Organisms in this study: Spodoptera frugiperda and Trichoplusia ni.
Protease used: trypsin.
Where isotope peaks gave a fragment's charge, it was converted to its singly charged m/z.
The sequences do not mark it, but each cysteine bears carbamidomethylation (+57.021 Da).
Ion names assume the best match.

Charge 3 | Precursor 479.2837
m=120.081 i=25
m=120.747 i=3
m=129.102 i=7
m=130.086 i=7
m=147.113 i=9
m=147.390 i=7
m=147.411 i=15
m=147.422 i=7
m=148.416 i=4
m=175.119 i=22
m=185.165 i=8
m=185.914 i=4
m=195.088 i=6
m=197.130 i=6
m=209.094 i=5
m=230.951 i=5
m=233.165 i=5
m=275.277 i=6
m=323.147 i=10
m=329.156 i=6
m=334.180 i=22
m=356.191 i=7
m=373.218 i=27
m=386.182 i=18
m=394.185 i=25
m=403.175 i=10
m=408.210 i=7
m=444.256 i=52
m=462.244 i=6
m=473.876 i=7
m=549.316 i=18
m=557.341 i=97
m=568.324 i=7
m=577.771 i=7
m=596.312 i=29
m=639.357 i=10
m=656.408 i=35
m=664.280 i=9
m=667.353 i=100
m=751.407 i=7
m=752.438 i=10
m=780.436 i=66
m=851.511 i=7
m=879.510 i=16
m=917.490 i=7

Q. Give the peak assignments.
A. y1 +R 175.119, y3 +PT 373.218, y4 +A 444.256, y5 +L 557.341, y6 +V 656.408, b3 +RGD 329.156, b4 +G 386.182, b6 +PI 596.312, b7 +A 667.353, b7^2 334.180, b8 +L 780.436, b9 +V 879.510, y3-17 356.191, a6 568.324, a7 639.357, a8 752.438, a9 851.511

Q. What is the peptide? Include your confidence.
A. RGDGPIALVLAPTR (firm, 99%)

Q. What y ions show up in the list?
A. y1, y3, y4, y5 and y6.

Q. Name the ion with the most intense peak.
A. m/z 667.353 corresponds to b7, i.e. the first 7 residues (RGDGPIA), charge 1+.

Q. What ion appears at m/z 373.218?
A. Peak at m/z 373.218, assigned y3: the last 3 residues (PTR), charge 1+.

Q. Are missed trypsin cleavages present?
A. Cleavage was missed after R1, for a total of 1.